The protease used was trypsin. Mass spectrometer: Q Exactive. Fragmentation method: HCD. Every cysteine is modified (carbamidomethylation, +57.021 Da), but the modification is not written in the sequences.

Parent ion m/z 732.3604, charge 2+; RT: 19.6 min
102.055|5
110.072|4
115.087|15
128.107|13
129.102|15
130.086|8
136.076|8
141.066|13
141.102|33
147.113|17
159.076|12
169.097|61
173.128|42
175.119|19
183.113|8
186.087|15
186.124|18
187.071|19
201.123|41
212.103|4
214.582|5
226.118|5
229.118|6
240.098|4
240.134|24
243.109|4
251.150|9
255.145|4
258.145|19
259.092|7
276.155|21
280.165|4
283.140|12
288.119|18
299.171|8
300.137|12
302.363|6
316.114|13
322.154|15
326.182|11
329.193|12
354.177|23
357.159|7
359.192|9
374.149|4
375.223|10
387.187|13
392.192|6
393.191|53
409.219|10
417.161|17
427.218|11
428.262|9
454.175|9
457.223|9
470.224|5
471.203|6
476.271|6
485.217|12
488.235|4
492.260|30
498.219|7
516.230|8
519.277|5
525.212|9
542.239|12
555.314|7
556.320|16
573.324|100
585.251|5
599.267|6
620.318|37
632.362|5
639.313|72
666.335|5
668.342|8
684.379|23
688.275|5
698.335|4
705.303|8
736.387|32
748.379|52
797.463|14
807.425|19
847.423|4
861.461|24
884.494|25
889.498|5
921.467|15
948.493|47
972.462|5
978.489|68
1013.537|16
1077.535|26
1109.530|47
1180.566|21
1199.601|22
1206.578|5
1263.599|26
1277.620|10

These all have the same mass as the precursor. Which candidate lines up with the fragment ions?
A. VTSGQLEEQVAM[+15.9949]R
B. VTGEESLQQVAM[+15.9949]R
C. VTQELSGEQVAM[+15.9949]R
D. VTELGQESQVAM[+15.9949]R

B, i.e. VTGEESLQQVAM[+15.9949]R. Ion types: b and y; matched: 8 for A, 16 for B, 8 for C and 9 for D.

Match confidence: secure
Peak assignments: 393.191 is y3, 748.379 is y6, 948.493 is y8, 173.128 is a2, 201.123 is b2, 620.318 is y5, 492.260 is y4, 1077.535 is y9, 1263.599 is y11, 884.494 is y8-CH4SO, 861.461 is y7, 240.134 is b3-H2O, 684.379 is y6-CH4SO, 1199.601 is y11-CH4SO, 175.119 is y1, 258.145 is b3, 288.119 is int TGE, 417.161 is int TGEE, 1013.537 is y9-CH4SO, 556.320 is y5-CH4SO, 322.154 is y2, 797.463 is y7-CH4SO, 387.187 is b4, 316.114 is int GEE, 329.193 is y3-CH4SO, 359.192 is a4, 428.262 is y4-CH4SO, 183.113 is b2-H2O, 299.171 is int QVA, 516.230 is b5, 498.219 is b5-H2O, 102.055 is imm E, 585.251 is b6-H2O, 1206.578 is y10, 972.462 is b9, 698.335 is b7-H2O, 488.235 is a5